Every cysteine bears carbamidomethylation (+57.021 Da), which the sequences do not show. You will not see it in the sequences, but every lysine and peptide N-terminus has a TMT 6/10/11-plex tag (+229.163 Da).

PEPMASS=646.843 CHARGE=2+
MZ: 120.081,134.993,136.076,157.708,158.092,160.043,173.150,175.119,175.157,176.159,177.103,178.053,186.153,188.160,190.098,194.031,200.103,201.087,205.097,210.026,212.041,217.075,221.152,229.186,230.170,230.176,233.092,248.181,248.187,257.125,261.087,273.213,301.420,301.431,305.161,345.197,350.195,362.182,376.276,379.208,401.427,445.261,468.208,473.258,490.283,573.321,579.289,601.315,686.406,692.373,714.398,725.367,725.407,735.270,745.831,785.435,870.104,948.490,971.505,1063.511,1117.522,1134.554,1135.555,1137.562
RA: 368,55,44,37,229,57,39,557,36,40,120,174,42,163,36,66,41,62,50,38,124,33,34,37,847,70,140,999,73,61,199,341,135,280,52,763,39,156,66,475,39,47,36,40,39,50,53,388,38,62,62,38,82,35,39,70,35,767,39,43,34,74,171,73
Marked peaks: 175.119: y(1), 379.208: y(3), 579.289: y(5), 692.373: y(6), 948.490: y(9), 345.197: b(1), 473.258: b(3), 601.315: b(4), 714.398: b(5), 785.435: b(6), 971.505: b(8), 158.092: y(1)-NH3, 305.161: y(2)-NH3, 362.182: y(3)-NH3, 445.261: a(3), 573.321: a(4), 686.406: a(5), 177.103: int. GF-CO, 200.103: int. AQ, 201.087: int. AE, 205.097: int. GF, 257.125: int. GAQ, 120.081: F immonium, 230.170: intact tag
First choice: N[+0.9840]GAQIAEGFR
Conf.: confident
PTMs: deamidation on N1
Molecular formula: C53[13C]4H90N15[15N]O18
Calculated mass: 1291.6724 Da
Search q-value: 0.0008
Precursor neutral mass: 1291.671 Da
Stretches of unproven order: G2-A3

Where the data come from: The sample analysed here came from Mus musculus. Experimental condition: run type: fraction series; material: hippocampus; time: 12 months of age; extract: RIPA-insoluble fraction (8 M urea, 2% SDS); tmt mix: wild type and N40K transgenic; fraction: 30. Protein digestion was performed with trypsin. MS instrument: Q Exactive HF | fragmentation: HCD.